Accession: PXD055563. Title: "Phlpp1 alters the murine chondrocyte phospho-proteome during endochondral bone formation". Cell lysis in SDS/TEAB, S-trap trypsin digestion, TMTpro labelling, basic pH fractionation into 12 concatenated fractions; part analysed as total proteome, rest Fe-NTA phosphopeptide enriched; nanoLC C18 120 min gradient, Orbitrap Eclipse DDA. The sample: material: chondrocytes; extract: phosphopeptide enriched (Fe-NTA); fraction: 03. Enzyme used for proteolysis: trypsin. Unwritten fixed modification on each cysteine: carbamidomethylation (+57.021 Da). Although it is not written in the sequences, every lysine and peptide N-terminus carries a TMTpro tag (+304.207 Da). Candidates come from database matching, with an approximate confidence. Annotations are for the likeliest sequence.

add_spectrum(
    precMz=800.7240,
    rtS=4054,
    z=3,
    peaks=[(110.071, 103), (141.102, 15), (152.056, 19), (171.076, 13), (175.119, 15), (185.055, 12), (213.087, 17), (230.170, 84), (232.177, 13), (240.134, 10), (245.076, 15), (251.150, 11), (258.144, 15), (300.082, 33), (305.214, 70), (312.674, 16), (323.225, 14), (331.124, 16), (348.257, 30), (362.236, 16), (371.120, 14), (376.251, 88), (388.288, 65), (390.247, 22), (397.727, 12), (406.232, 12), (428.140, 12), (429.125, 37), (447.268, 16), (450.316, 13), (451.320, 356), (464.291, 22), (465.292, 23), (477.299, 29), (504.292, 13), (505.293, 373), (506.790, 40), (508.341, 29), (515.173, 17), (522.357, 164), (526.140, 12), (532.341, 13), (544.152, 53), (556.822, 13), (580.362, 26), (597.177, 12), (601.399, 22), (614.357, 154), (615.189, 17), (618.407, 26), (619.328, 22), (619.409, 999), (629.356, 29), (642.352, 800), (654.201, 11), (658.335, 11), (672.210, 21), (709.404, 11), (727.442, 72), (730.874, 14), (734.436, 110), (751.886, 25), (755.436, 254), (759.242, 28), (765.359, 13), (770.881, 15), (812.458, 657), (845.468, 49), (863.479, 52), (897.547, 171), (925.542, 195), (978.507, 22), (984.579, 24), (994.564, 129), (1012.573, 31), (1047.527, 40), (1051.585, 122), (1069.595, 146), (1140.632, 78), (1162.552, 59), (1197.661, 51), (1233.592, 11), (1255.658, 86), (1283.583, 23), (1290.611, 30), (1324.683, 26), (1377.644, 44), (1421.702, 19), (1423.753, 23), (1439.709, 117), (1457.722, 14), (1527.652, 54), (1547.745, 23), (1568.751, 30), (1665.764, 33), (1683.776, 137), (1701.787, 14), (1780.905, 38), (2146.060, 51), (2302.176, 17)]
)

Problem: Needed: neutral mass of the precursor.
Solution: Evaluating 3 × (m/z − 1.00728) gives 2399.150 Da.

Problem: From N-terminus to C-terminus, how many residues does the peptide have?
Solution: Number of residues: 17.

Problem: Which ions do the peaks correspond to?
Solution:
619.41  y3+
642.35  b3+
812.46  b5+
505.29  b2+
451.32  y1+
755.44  b4+
925.54  b6+
897.55  a6+
522.36  y2+
614.36  a3+
1069.60  b8+
1683.78  b14-H3PO4+
994.56  b7-H2O+
1051.59  b8-H2O+
1439.71  b12-H3PO4+
734.44  y4+
110.07  imm(H)
376.25  b1+
1255.66  b10+
1140.63  b9+
727.44  a4+
305.21  cleaved tag
1162.55  y8-H3PO4+
863.48  y5+
845.47  y5-H2O+
1377.64  y11-H3PO4+
506.79  b7++
1047.53  y7-H3PO4+
1012.57  b7+
348.26  a1+
1290.61  y10-H3PO4+
1568.75  b13-H3PO4+
477.30  a2+
1324.68  b11-H3PO4+
984.58  a7+
1547.75  y13-H3PO4+
601.40  y3-H2O+
619.33  b10-H2O++
978.51  y6+
213.09  int. DP
331.12  int. SGAD
312.67  b3-H2O++
245.08  int. DE
258.14  int. GLS
397.73  b5-H2O++
251.15  int. HL
1233.59  y9-H3PO4+
240.13  int. GLS-H2O

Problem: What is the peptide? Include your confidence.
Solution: AEHLGLSGADS(ph)DEDPAK
Match confidence: almost certain, 99%
Runners-up: none close

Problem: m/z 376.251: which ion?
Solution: m/z 376.251: b1+, the first residue (A), charge 1+.

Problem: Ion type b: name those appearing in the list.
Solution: b1, b2, b3, b4, b5, b6, b7, b8, b9 and b10.